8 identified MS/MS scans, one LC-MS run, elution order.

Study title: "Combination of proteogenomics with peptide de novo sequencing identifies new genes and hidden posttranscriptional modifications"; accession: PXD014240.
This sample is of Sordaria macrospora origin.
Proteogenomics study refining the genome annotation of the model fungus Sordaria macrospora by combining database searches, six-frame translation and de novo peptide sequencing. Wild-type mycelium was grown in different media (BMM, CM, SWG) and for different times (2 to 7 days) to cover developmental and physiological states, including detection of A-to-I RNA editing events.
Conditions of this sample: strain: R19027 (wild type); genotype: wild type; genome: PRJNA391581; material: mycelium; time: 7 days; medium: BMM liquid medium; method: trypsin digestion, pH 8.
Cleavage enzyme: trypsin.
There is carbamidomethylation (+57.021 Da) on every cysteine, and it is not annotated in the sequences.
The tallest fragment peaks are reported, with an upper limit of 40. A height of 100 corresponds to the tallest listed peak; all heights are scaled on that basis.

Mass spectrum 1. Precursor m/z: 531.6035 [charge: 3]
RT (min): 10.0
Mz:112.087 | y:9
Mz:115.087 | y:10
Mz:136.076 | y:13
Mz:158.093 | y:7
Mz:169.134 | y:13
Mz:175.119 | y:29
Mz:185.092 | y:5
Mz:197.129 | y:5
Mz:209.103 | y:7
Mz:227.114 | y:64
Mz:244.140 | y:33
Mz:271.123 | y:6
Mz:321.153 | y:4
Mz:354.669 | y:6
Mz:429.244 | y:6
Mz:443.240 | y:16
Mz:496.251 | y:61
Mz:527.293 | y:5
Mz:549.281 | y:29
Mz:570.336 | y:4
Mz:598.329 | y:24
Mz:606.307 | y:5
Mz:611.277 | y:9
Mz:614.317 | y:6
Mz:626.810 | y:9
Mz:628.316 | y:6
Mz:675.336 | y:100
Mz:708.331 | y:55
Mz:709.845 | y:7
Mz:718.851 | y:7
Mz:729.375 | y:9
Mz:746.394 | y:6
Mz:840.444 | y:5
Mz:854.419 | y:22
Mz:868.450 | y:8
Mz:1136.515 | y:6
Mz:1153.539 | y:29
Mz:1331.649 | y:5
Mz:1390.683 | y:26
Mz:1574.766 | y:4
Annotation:
| m/z | ion |
|---|---|
| 175.119 | y1 |
| 496.251 | y4 |
| 611.277 | y5 |
| 708.331 | y6 |
| 354.669 | y6^2 |
| 1153.539 | y10 |
| 626.810 | y11^2 |
| 675.336 | y12^2 |
| 244.140 | b2 |
| 527.293 | b5 |
| 598.329 | b6 |
| 729.375 | b7 |
| 443.240 | b8^2 |
| 549.281 | b10^2 |
| 628.316 | b12^2 |
| 709.845 | b13^2 |
| 158.093 | y1-NH3 |
| 321.153 | y2-NH3 |
| 1136.515 | y10-NH3 |
| 1331.649 | y12-H2O |
| 227.114 | b2-NH3 |
| 868.450 | b8-NH3 |
| 570.336 | a6 |
| 169.134 | internal PV-CO |
| 197.129 | internal PV |
| 112.087 | Imm-R-NH3 |
| 136.076 | Imm-Y |
Sequences that fit:
* SRPVSAMRPDGTYR 99%

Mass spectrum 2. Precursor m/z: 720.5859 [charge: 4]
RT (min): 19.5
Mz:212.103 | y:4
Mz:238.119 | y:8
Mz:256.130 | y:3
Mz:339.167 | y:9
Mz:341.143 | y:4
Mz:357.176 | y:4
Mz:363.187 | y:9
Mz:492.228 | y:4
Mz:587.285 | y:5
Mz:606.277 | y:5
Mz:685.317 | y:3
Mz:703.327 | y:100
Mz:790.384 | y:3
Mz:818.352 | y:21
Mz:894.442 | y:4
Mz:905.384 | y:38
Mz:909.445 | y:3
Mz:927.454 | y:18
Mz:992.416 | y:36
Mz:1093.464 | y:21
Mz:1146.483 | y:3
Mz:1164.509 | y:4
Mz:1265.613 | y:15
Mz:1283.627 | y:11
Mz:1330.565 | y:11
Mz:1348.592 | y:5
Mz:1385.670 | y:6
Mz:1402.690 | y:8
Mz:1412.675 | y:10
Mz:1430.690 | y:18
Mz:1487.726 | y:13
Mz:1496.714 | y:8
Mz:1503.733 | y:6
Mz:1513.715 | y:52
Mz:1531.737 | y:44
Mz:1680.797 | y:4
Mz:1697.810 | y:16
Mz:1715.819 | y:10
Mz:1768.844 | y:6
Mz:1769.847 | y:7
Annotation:
| m/z | ion |
|---|---|
| 363.187 | y3 |
| 492.228 | y4 |
| 606.277 | y5 |
| 703.327 | y6 |
| 818.352 | y7 |
| 905.384 | y8 |
| 992.416 | y9 |
| 1093.464 | y10 |
| 1164.509 | y11 |
| 1348.592 | y13 |
| 790.384 | b8 |
| 927.454 | b9 |
| 1283.627 | b13 |
| 1430.690 | b14 |
| 1531.737 | b15 |
| 1715.819 | b17 |
| 685.317 | y6-H2O |
| 1146.483 | y11-H2O |
| 1330.565 | y13-H2O |
| 909.445 | b9-H2O |
| 1265.613 | b13-H2O |
| 1412.675 | b14-H2O |
| 1513.715 | b15-H2O |
| 1697.810 | b17-H2O |
| 1768.844 | b18-H2O |
| 1769.847 | b18-NH3 |
| 1402.690 | a14 |
| 1503.733 | a15 |
| 212.103 | internal PN |
| 238.119 | internal PTG-H2O |
| 256.130 | internal PTG |
| 341.143 | internal PNE |
| 357.176 | internal PTGT |
Sequences that fit:
* KSVESTASHPTGTFTPSATSSDPNESEK 99%

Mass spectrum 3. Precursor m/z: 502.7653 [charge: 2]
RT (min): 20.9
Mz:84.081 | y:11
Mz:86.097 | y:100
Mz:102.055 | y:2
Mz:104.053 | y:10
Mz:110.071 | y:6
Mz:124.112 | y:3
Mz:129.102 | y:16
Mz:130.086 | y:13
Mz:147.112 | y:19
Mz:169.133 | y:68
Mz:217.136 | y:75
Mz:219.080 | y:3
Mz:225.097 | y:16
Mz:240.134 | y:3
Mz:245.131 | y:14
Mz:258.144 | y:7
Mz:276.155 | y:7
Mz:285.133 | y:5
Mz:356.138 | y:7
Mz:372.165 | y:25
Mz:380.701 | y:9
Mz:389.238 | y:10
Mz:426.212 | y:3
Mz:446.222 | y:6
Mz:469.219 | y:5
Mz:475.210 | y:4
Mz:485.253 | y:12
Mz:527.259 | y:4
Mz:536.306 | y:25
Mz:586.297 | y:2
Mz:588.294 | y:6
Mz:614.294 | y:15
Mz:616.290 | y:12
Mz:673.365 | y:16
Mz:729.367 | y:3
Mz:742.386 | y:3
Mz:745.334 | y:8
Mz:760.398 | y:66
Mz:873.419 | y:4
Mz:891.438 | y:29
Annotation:
| m/z | ion |
|---|---|
| 147.112 | y1 |
| 276.155 | y2 |
| 389.238 | y3 |
| 536.306 | y4 |
| 673.365 | y5 |
| 760.398 | y6 |
| 380.701 | y6^2 |
| 891.438 | y7 |
| 446.222 | y7^2 |
| 245.131 | b2 |
| 469.219 | b4 |
| 616.290 | b5 |
| 729.367 | b6 |
| 129.102 | y1-H2O |
| 130.086 | y1-NH3 |
| 258.144 | y2-H2O |
| 742.386 | y6-H2O |
| 873.419 | y7-H2O |
| 217.136 | a2 |
| 588.294 | a5 |
| 219.080 | internal MS |
| 225.097 | internal SH |
| 285.133 | internal HF |
| 356.138 | internal MSH |
| 372.165 | internal SHF |
| 485.253 | internal SHFL |
| 527.259 | internal HFLE |
| 84.081 | Imm-K-NH3 |
| 86.097 | Imm-L/I |
| 102.055 | Imm-E |
| 104.053 | Imm-M |
| 110.071 | Imm-H |
Sequences that fit:
* IMSHFLEK 99%

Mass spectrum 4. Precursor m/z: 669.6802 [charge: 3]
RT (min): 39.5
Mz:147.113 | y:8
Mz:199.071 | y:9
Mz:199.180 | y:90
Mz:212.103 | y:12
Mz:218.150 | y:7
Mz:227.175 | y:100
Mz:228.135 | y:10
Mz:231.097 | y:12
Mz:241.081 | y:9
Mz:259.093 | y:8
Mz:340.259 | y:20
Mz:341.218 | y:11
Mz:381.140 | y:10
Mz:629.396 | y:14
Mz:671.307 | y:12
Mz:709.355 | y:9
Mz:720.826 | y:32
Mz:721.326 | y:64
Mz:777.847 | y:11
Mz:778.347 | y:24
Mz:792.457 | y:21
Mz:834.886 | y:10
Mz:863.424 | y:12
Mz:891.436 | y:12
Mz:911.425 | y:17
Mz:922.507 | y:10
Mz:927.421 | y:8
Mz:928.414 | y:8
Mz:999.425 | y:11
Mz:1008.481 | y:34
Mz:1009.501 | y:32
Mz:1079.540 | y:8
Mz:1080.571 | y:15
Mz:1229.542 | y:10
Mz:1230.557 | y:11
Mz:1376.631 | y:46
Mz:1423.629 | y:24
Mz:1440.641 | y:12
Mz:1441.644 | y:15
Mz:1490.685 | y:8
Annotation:
| m/z | ion |
|---|---|
| 147.113 | y1 |
| 709.355 | y6 |
| 927.421 | y8 |
| 1229.542 | y11 |
| 1440.641 | y13 |
| 720.826 | y13^2 |
| 777.847 | y14^2 |
| 227.175 | b2 |
| 340.259 | b3 |
| 863.424 | y8-CH4SO |
| 1423.629 | y13-NH3 |
| 1490.685 | y14-CH4SO |
| 199.180 | a2 |
| 212.103 | internal NP |
| 228.135 | internal LN |
| 231.097 | internal TE |
| 341.218 | internal ILN |
| 1441.644 | y13 13C |
Sequences that fit:
* ILILNPNSSQSMTEGM(ox)KK 85%

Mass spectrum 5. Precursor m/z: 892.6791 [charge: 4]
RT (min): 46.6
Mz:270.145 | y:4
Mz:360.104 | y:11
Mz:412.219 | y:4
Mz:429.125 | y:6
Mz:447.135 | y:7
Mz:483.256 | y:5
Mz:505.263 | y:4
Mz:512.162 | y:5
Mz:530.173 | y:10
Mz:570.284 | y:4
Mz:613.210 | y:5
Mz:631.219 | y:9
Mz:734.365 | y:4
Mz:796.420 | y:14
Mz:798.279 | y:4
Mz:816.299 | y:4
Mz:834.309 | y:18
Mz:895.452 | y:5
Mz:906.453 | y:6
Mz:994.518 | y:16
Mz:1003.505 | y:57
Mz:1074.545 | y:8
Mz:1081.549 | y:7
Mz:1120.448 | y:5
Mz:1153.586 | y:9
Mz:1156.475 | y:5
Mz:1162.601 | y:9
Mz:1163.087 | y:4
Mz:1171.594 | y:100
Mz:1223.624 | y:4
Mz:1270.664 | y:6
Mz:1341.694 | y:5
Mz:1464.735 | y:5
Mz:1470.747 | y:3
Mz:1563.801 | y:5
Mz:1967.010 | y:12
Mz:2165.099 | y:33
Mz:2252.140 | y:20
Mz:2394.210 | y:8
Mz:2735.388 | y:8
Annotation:
| m/z | ion |
|---|---|
| 505.263 | y5 |
| 734.365 | y7 |
| 906.453 | y9 |
| 1003.505 | y10 |
| 1074.545 | y11 |
| 1171.594 | y12 |
| 1270.664 | y13 |
| 1341.694 | y14 |
| 1470.747 | y15 |
| 1967.010 | y20 |
| 2165.099 | y22 |
| 2252.140 | y23 |
| 2394.210 | y25 |
| 360.104 | b3 |
| 447.135 | b4 |
| 834.309 | b8 |
| 1153.586 | y12-H2O |
| 429.125 | b4-H2O |
| 530.173 | b5-H2O |
| 631.219 | b6-H2O |
| 816.299 | b8-H2O |
| 1156.475 | b12-H2O |
| 270.145 | internal PAT |
| 412.219 | internal PATAA |
| 483.256 | internal PATAAA |
| 570.284 | internal PATTQA |
Sequences that fit:
* (ac)-SDDSTTNAPATAAASPTPAAEKEAVPAPATTQAGETK 90%

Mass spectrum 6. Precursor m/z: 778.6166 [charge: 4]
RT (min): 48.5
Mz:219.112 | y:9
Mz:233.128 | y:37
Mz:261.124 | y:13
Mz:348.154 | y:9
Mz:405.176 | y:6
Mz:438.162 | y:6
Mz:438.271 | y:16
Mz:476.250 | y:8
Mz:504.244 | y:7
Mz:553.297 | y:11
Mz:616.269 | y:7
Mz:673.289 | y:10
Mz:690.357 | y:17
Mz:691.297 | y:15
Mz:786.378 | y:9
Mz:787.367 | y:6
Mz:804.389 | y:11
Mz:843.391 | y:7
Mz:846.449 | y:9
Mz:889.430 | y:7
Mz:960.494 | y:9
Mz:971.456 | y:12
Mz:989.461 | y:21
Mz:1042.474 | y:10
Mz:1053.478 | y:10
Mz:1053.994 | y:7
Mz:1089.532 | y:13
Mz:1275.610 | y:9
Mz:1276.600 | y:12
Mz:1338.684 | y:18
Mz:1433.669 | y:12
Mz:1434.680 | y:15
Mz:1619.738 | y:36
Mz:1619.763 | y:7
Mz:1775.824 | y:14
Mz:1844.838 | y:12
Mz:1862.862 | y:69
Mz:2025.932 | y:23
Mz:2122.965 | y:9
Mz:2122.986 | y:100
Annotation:
| m/z | ion |
|---|---|
| 438.271 | y3 |
| 553.297 | y4 |
| 690.357 | y5 |
| 846.449 | y7 |
| 960.494 | y8 |
| 1089.532 | y9 |
| 1275.610 | y10 |
| 1433.669 | y12 |
| 1619.738 | y14 |
| 1775.824 | y16 |
| 1862.862 | y17 |
| 2025.932 | y18 |
| 2122.986 | y19 |
| 219.112 | b2 |
| 691.297 | b7 |
| 804.389 | b8 |
| 989.461 | b10 |
| 1844.838 | y17-H2O |
| 1053.478 | y19-NH3^2 |
| 616.269 | b6-H2O |
| 673.289 | b7-H2O |
| 786.378 | b8-H2O |
| 787.367 | b8-NH3 |
| 843.391 | b9-H2O |
| 971.456 | b10-H2O |
| 233.128 | internal PY-CO |
| 261.124 | internal PY |
| 348.154 | internal PYS |
| 405.176 | internal PYSG |
| 504.244 | internal PYSGV |
| 1434.680 | y12 13C |
Sequences that fit:
* AFQGTEGLGQPYSGVGEGTWENGVHDYKK 99%

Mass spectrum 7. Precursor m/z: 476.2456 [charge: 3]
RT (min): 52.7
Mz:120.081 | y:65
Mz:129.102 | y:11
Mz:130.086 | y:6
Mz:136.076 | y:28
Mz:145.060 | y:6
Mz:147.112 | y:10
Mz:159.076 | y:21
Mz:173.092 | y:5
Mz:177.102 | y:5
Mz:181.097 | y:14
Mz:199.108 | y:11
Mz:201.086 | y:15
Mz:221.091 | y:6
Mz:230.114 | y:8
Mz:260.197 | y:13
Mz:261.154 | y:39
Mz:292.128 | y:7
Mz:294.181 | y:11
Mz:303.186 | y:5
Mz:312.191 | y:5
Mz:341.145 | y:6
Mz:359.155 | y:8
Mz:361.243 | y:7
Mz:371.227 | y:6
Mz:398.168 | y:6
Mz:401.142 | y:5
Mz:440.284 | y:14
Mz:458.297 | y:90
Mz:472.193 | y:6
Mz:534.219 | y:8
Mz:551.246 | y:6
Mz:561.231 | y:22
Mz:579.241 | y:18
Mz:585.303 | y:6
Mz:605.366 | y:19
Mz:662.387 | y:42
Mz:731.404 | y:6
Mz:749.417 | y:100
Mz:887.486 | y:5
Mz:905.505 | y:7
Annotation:
| m/z | ion |
|---|---|
| 147.112 | y1 |
| 260.197 | y2 |
| 361.243 | y3 |
| 458.297 | y4 |
| 605.366 | y5 |
| 303.186 | y5^2 |
| 662.387 | y6 |
| 749.417 | y7 |
| 905.505 | y9 |
| 159.076 | b2 |
| 230.114 | b3 |
| 359.155 | b4 |
| 579.241 | b6 |
| 129.102 | y1-H2O |
| 130.086 | y1-NH3 |
| 440.284 | y4-H2O |
| 294.181 | y5-H2O^2 |
| 731.404 | y7-H2O |
| 341.145 | b4-H2O |
| 561.231 | b6-H2O |
| 551.246 | a6 |
| 145.060 | internal SG |
| 173.092 | internal AE-CO |
| 181.097 | internal PT-H2O |
| 199.108 | internal PT |
| 201.086 | internal AE |
| 221.091 | internal YG |
| 292.128 | internal SGF |
| 312.191 | internal PTI |
| 120.081 | Imm-F |
| 136.076 | Imm-Y |
Sequences that fit:
* SAAEYGVSGFPTIK 99%

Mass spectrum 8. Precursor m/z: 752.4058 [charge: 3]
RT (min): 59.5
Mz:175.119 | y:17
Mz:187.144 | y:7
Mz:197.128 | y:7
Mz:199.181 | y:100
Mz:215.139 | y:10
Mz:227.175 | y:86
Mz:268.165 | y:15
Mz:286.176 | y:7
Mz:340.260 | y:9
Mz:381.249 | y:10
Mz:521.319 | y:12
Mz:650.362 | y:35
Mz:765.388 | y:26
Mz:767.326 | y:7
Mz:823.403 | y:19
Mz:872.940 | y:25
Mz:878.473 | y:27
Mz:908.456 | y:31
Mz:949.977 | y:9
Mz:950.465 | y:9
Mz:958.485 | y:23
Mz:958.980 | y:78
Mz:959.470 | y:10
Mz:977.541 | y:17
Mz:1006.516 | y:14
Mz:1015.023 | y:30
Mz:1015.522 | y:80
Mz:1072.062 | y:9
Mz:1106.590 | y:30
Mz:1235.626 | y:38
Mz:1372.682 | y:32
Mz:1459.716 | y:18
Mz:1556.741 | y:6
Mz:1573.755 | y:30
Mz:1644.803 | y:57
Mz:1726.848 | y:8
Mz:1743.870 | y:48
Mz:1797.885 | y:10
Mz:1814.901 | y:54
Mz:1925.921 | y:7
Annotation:
| m/z | ion |
|---|---|
| 175.119 | y1 |
| 521.319 | y4 |
| 650.362 | y5 |
| 765.388 | y6 |
| 878.473 | y7 |
| 977.541 | y8 |
| 1106.590 | y9 |
| 1235.626 | y10 |
| 1372.682 | y11 |
| 1459.716 | y12 |
| 1573.755 | y13 |
| 1644.803 | y14 |
| 1743.870 | y15 |
| 1814.901 | y16 |
| 958.485 | y17^2 |
| 1015.023 | y18^2 |
| 227.175 | b2 |
| 340.260 | b3 |
| 1556.741 | y13-NH3 |
| 1726.848 | y15-NH3 |
| 1797.885 | y16-NH3 |
| 1006.516 | y18-NH3^2 |
| 199.181 | a2 |
| 187.144 | internal LT-CO |
| 197.128 | internal LT-H2O |
| 215.139 | internal LT |
| 268.165 | internal LTA-H2O |
| 286.176 | internal LTA |
Sequences that fit:
* LLLTAVANSHEEVIDEAFKR 99%